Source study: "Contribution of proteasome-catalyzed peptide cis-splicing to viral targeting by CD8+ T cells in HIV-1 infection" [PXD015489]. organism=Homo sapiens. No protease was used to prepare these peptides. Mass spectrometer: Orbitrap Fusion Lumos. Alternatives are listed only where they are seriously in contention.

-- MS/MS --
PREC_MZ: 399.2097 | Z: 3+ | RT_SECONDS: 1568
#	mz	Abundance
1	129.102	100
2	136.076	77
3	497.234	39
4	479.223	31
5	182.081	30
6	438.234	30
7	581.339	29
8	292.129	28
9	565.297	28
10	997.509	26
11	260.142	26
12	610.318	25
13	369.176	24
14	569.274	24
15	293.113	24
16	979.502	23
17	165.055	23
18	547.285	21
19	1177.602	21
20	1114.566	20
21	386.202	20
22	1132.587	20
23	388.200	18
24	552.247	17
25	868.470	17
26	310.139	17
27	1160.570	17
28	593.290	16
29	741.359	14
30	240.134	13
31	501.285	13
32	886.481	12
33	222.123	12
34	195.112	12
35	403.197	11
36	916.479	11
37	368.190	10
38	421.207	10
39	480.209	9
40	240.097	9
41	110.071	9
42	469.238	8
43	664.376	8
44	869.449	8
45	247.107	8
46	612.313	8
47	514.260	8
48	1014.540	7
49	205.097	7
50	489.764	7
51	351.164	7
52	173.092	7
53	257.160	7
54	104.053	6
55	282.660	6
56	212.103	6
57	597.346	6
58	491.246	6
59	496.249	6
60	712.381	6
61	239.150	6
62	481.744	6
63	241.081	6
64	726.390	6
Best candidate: QEKQLMKQY [0.98]
Theoretical neutral mass: 1194.6067 Da | Error: +0.5 ppm | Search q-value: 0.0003 | Protein match: Activating signal cointegrator 1 complex subunit 3 (ASCC3, Q8N3C0) | Residues: 332-340 | Taxon: Homo sapiens
Peaks accounted for: 182.081 y(1)+ +Y | 310.139 y(2)+ +Q | 438.234 y(3)+ +K | 569.274 y(4)+ +M | 386.202 b(3)+ +QEK | 514.260 b(4)+ +Q | 886.481 b(7)+ +LMK | 1014.540 b(8)+ +Q | 292.129 y(2)-H2O+ | 293.113 y(2)-NH3+ | 421.207 y(3)-NH3+ | 552.247 y(4)-NH3+ | 240.097 b(2)-H2O+ | 241.081 b(2)-NH3+ | 368.190 b(3)-H2O+ | 369.176 b(3)-NH3+ | 496.249 b(4)-H2O+ | 497.234 b(4)-NH3+ | 610.318 b(5)-NH3+ | 741.359 b(6)-NH3+ | 868.470 b(7)-H2O+ | 869.449 b(7)-NH3+ | 997.509 b(8)-NH3+ | 257.160 internal-KQ | 260.142 internal-MK | 388.200 internal-MKQ | 501.285 internal-KQLM | 104.053 imm. M | 136.076 imm. Y